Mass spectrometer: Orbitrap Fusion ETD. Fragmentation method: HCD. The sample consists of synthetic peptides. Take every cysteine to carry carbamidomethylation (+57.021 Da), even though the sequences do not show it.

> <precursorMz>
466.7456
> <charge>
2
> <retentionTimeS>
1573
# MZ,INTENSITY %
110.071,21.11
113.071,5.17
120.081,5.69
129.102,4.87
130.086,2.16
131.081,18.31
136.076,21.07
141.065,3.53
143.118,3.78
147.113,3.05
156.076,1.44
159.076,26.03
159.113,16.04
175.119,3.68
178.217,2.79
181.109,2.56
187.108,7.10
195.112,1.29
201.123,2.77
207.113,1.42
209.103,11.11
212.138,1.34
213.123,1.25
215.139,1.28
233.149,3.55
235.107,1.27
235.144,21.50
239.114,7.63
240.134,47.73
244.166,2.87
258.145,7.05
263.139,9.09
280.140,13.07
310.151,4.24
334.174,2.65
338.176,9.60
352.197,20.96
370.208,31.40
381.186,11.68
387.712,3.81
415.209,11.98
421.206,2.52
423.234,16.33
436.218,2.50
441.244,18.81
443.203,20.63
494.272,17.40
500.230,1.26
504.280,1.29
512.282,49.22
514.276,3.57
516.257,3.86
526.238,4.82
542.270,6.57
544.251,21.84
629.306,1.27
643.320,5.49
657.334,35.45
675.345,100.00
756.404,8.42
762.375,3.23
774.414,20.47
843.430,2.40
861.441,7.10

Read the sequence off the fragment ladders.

Precursor m/z = 466.7456, charge = 2+, neutral mass = 931.477 Da.

y series, C-terminal residue first, counted from water plus a proton (19.018):
y2 233.149: +214.131 = a gap consistent with L/I + T
y3 370.208: +137.059 = H
y4 441.244: +71.036 = A
y5 512.282: +71.038 = A
y6 675.345: +163.063 = Y
y7 774.414: +99.069 = V
y8 861.441: +87.027 = S
Final y -> MH+: 71.04 = A

Reading the b ions from the N-terminus, with a proton (1.007) as the start:
b2 159.076: +158.069 = a gap consistent with A + S, or G + T
b3 258.145: +99.069 = V
b4 421.206: +163.061 = Y

Combined: ASVYAAH(214.131 Da). These steps give only the mass of each gap.

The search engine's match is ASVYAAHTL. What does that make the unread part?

214.131 Da is TL, whose residues add up to 214.132.
Total: 931.476 Da calculated, 931.477 Da from the precursor.

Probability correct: 0.99
Explained peaks:
imm H: 110.071
a2: 131.081
imm Y: 136.076
b2-H2O: 141.065
b2: 159.076
internal SV-CO: 159.113
internal AH-CO: 181.109
internal SV: 187.108
internal YA-CO: 207.113
internal AH: 209.103
y2-H2O: 215.139
y2: 233.149
internal YA: 235.107
internal VY-CO: 235.144
internal HT: 239.114
b3-H2O: 240.134
b3: 258.145
internal VY: 263.139
internal AAH: 280.140
internal AHT: 310.151
internal VYA: 334.174
y6²⁺: 338.176
y3-H2O: 352.197
y3: 370.208
internal AAHT: 381.186
y7²⁺: 387.712
b4: 421.206
y4-H2O: 423.234
y4: 441.244
internal YAAH: 443.203
y5-H2O: 494.272
y5: 512.282
y6-H2O: 657.334
y6: 675.345
y7-H2O: 756.404
y7: 774.414
y8-H2O: 843.430
y8: 861.441